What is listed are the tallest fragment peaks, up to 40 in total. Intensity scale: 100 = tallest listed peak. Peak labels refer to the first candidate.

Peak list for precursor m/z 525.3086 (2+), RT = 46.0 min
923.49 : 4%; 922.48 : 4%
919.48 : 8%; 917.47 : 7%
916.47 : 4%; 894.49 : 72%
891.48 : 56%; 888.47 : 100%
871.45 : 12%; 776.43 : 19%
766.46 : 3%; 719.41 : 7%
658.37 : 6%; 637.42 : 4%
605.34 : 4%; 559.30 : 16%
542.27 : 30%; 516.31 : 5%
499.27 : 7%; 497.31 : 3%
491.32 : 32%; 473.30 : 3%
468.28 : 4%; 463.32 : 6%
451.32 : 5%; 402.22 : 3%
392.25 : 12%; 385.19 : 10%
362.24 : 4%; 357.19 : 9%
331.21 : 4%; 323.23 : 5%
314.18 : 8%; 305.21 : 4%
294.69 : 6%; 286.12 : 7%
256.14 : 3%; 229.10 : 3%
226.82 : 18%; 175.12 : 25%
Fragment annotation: {"y1": 175.12, "y3": 331.21, "y5": 559.30, "y6": 658.37, "b1": 392.25, "b2": 491.32, "b4": 719.41, "b5": 776.43, "y3-17": 314.18, "y5-17": 542.27, "b2-18": 473.30, "a2": 463.32, "precursor-18^2": 516.31, "PMG internal": 286.12, "VPMG internal": 385.19, "intact tag": 305.21}
Match: [+304.2071]-SVPMGVR - 0.99
Molecular formula: C39[13C]7H81N11[15N]2O12S
Monoisotopic mass: 1048.6024 Da
Precursor error: +0.2 ppm
Matched intensity: 36%
Bonds covered: 5 of 6
Measured neutral mass: 1048.603 Da
Order taken from the database: P3-M4

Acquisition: Digestion was done with trypsin. Run on Orbitrap Fusion Lumos.